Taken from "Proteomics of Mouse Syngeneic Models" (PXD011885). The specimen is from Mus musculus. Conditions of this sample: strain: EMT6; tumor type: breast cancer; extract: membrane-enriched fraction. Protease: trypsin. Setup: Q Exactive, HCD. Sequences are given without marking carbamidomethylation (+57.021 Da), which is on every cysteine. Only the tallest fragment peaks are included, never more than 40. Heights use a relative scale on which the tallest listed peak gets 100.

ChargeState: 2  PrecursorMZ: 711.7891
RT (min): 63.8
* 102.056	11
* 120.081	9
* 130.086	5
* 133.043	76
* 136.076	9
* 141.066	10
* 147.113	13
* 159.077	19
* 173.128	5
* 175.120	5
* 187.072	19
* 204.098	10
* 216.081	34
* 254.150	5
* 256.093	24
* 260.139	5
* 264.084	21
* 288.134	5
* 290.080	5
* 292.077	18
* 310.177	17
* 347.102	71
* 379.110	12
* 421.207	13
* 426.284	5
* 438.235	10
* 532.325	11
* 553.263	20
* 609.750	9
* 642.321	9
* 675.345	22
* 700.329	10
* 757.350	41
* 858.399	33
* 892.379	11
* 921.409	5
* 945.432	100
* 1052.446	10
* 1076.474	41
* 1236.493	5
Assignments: y(1) at 147.113; y(2) at 310.177; y(3) at 438.235; y(4) at 553.263; y(5) at 700.329; y(6) at 757.350; y(7) at 858.399; y(8) at 945.432; y(9) at 1076.474; y(10) at 1236.493; b(2) at 187.072; b(3) at 347.102; y(1)-NH3 at 130.086; y(3)-NH3 at 421.207; y(10)-H2O^2+ at 609.750; a(2) at 159.077; int. CM-CO at 264.084; int. EC at 290.080; int. CM at 292.077; int. CMS at 379.110; imm(E) at 102.056; imm(F) at 120.081; imm(C(cam)) at 133.043; imm(Y) at 136.076
Hits: {"GECMSTGFDQYK": "near certain"}
Modified residues: only the fixed ones; Molecular formula: C59H87N15O22S2; Mass error: +3.2 ppm; Organism: Mus musculus; Residues the ladder does not order: G1-E2